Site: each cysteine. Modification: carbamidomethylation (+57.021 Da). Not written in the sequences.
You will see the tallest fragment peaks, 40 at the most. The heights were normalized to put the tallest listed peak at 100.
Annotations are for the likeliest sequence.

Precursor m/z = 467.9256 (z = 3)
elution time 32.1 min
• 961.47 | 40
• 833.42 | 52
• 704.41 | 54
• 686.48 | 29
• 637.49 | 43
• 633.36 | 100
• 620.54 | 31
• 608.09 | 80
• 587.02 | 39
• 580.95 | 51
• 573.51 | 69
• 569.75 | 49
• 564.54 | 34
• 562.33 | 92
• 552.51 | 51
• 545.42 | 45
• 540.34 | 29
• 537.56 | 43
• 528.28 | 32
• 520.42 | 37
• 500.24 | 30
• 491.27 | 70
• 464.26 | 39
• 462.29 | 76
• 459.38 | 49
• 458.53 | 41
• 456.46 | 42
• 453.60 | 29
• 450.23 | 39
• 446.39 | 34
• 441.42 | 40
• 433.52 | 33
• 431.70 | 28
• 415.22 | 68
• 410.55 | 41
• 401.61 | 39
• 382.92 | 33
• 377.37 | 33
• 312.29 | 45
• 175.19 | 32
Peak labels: 175.19 is y1+, 377.37 is y3+, 491.27 is y4+, 562.33 is y5+, 633.36 is y6+, 704.41 is y7+, 833.42 is y8+, 961.47 is y9+, 545.42 is y10++, 580.95 is y11++, 637.49 is y12++, 441.42 is b4+, 456.46 is b9++, 462.29 is prec-H2O+++
Rank 1: KLAKQEAAANAMR
Match confidence: secure
Modified residues: none; Molecular formula: C58H104N20O18S; Monoisotopic mass: 1400.7558 Da; Precursor mass error: -0.6 ppm; Bond coverage: 11 of 12; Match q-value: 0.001; Residues the ladder does not order: A11-M12

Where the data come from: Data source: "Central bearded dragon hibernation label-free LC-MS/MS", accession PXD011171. The sample is from Pogona vitticeps. Protease: trypsin. Instrument = Orbitrap Fusion Lumos. Fragment masses are of low resolution, good to about 0.5 m/z.